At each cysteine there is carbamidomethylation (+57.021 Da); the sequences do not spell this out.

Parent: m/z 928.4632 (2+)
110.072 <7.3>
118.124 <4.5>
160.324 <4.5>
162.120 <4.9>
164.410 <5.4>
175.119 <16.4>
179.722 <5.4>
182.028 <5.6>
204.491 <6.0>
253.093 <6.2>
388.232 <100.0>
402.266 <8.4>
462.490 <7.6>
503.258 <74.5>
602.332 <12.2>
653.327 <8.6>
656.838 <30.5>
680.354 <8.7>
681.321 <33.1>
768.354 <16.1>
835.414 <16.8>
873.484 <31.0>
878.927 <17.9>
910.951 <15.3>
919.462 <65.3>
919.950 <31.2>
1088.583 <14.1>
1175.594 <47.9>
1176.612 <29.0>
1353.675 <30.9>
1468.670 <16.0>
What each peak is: 110.072 -> H immonium, 175.119 -> y1, 253.093 -> int(DH), 388.232 -> y3, 503.258 -> y4, 602.332 -> y5, 653.327 -> a6, 656.838 -> y12^2, 681.321 -> b6, 768.354 -> b7, 835.414 -> y15^2, 873.484 -> y8, 878.927 -> y16^2, 919.462 -> precursor-H2O^2, 919.950 -> precursor-NH3^2, 1088.583 -> y10, 1175.594 -> y11, 1353.675 -> b13
Suggested sequence: VSLEDHSSQGTLVN[+0.9840]NVR (confident, 98%)
Mods: deamidation on N14
Elemental formula: C76H126N24O30
Calculated mass: 1854.9072 Da
Error: +2.5 ppm
Intensity explained: 82%
Backbone bonds with an ion: 10 of 16

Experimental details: Sample from Homo sapiens. Digestion: trypsin. Fragmented by HCD.